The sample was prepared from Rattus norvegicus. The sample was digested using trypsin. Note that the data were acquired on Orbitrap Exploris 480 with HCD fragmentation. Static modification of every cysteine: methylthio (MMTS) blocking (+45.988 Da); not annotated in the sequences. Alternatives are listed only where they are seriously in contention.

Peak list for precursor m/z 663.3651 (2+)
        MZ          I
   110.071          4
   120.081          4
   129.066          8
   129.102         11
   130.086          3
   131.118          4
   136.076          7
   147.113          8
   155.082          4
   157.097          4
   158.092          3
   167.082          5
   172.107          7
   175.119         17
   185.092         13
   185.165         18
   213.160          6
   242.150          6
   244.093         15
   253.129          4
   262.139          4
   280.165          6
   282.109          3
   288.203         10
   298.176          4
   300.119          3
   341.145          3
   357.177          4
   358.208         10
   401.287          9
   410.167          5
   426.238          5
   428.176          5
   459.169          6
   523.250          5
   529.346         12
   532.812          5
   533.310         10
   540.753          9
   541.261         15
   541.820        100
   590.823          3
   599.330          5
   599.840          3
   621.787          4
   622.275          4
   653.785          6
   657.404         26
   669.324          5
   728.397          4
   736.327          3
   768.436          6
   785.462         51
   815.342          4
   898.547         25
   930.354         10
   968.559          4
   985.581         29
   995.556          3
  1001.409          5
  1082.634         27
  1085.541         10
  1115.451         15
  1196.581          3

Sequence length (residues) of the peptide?
Number of residues: 12.

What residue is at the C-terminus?
Arginine [R].

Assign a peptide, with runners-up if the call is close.
AGDPSLQQQLLR
Reliability: 99%
Also possible: none close

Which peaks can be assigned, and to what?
{"y1": 175.119, "y2": 288.203, "y3": 401.287, "y4": 529.346, "y5": 657.404, "y6": 785.462, "y7": 898.547, "y8": 985.581, "y9": 1082.634, "y9^2": 541.820, "y10^2": 599.330, "b2": 129.066, "b3": 244.093, "b4": 341.145, "b5": 428.176, "b6": 541.261, "b7": 669.324, "y1-NH3": 158.092, "y6-NH3": 768.436, "y8-NH3": 968.559, "y9-H2O^2": 532.812, "y9-NH3^2": 533.310, "y10-NH3^2": 590.823, "b5-H2O": 410.167, "b6-H2O": 523.250, "int. PS-CO": 157.097, "int. PS-H2O": 167.082, "int. PS": 185.092, "int. LQ": 242.150, "int. PSL-H2O": 280.165, "int. DPS-H2O": 282.109, "int. PSL": 298.176, "int. DPS": 300.119}